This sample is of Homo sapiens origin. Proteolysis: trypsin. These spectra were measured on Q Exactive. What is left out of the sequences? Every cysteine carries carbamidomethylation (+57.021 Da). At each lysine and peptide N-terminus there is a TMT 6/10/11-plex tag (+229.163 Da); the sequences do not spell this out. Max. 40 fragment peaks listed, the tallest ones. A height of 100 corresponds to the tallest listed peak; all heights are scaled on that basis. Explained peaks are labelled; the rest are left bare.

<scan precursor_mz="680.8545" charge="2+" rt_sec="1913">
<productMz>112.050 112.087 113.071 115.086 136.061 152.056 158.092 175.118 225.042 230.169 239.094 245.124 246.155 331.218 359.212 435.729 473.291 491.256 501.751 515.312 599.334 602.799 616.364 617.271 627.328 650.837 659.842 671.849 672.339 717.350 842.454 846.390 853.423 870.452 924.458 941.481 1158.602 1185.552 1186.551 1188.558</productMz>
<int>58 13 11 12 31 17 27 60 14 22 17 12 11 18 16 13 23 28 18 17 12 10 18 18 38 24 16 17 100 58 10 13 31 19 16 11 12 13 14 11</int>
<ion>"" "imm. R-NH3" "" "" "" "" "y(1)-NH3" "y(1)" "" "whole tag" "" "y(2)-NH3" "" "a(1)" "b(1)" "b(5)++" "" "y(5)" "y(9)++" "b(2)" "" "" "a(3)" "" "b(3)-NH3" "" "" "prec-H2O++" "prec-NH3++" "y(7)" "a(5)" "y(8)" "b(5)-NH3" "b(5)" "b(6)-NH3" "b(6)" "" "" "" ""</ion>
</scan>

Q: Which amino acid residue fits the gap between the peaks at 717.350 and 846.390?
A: The distance between the peaks is 129.040, which fits the residue mass of glutamate (E), 129.043.

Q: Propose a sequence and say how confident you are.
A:
#1 EREPEAASSR: confident, 99%

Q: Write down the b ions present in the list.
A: b1, b2, b5 and b6.

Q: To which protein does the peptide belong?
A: Ubiquitin carboxyl-terminal hydrolase 39 (USP39, Q53GS9), residues 35 to 44.

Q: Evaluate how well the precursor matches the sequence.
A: From the calculated m/z, 680.8545, an error of -0.1 ppm follows.